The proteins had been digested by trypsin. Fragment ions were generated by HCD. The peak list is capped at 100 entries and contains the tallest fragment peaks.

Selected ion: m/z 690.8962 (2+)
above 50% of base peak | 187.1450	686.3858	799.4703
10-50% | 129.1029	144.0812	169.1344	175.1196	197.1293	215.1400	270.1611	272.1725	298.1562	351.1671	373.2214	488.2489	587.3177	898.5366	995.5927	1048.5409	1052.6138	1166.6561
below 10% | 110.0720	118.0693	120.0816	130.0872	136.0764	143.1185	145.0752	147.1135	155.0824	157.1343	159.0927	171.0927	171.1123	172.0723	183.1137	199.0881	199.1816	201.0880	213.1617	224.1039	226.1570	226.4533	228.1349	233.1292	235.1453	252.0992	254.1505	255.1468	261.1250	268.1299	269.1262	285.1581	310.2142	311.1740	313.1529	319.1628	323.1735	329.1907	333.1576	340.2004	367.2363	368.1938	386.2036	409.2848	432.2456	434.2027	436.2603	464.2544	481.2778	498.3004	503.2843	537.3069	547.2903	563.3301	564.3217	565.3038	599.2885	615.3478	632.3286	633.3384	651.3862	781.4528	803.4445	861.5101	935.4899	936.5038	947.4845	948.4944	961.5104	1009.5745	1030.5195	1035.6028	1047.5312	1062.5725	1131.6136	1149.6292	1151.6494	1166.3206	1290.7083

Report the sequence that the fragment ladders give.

The 2+ precursor ion, m/z 690.8962, has neutral mass 1379.778 Da.

From a start of water plus a proton (19.018), the y ions read from the C-terminal end:
y1 175.1196: +156.1018 = R
y2 272.1725: +97.0529 = P
y3 373.2214: +101.0489 = T
y4 488.2489: +115.0275 = D
y5 587.3177: +99.0688 = V
y6 686.3858: +99.0681 = V
y7 799.4703: +113.0845 = L/I
y8 898.5366: +99.0663 = V
y9 995.5927: +97.0561 = P
y10 1052.6138: +57.0211 = G
y11 1166.6561: +114.0423 = N
Subtracting the last y ion from MH+: 214.13 = perhaps L/I + T (order unknown)

In the b series, reading runs from the N-terminus and begins at a proton (1.007):
b2 215.1400: +214.1327 = perhaps L/I + T (order unknown)
b4 386.2036: +171.0636 = perhaps G + N (order unknown)

That gives [gap 214.1327]NGPVLVVDTPR; these steps do not settle the rest. Any L could be I.

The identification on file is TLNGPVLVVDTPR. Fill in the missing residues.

214.1327 Da is TL, whose residues add up to 214.132.
Calculated mass 1379.777 Da; observed 1379.778 Da.

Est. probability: 0.99
Peaks accounted for:
m/z 175.1196: y1
m/z 272.1725: y2
m/z 373.2214: y3
m/z 488.2489: y4
m/z 587.3177: y5
m/z 686.3858: y6
m/z 799.4703: y7
m/z 898.5366: y8
m/z 995.5927: y9
m/z 498.3004: y9++
m/z 1052.6138: y10
m/z 1166.6561: y11
m/z 215.1400: b2
m/z 386.2036: b4
m/z 255.1468: y2-NH3
m/z 781.4528: y7-H2O
m/z 1149.6292: y11-NH3
m/z 197.1293: b2-H2O
m/z 311.1740: b3-H2O
m/z 368.1938: b4-H2O
m/z 564.3217: b6-H2O
m/z 565.3038: b6-NH3
m/z 187.1450: a2
m/z 155.0824: int GP
m/z 172.0723: int NG
m/z 213.1617: int VL
m/z 228.1349: int LN
m/z 254.1505: int GPV
m/z 269.1262: int NGP
m/z 285.1581: int LNG
m/z 310.2142: int PVL
m/z 367.2363: int GPVL
m/z 409.2848: int PVLV